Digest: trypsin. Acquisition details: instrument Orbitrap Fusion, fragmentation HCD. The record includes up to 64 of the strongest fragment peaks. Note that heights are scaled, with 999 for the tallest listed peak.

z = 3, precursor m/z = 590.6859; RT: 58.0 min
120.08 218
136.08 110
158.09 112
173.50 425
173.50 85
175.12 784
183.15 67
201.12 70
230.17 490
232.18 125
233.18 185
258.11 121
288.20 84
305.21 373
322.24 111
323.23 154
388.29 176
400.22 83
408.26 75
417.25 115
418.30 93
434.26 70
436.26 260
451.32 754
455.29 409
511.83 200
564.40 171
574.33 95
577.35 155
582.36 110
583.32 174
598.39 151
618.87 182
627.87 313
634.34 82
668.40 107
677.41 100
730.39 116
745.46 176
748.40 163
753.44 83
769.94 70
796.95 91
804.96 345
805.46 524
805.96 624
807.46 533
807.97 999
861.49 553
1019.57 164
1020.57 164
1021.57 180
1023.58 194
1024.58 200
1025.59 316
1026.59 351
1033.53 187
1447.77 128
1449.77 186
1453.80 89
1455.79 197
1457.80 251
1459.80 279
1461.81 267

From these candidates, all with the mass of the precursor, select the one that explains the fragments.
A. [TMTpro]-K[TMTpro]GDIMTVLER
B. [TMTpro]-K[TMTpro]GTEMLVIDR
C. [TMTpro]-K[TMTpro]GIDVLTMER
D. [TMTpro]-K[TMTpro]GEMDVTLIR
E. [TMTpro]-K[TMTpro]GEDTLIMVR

Option A. Matched b and y ions stand at 10 for A, 2 for B, 4 for C, 3 for D and 2 for E.

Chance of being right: 0.99
Annotation: y1-NH3 158.09, y1 175.12, tag ion 305.21, y3-NH3 400.22, y3 417.25, b3++ 455.29, b4++ 511.83, b5++ 577.35, b6-H2O++ 618.87, b6++ 627.87, b7-H2O++ 668.40, b7++ 677.41, y6-H2O 730.39, y6 748.40, y7 861.49, y9 1033.53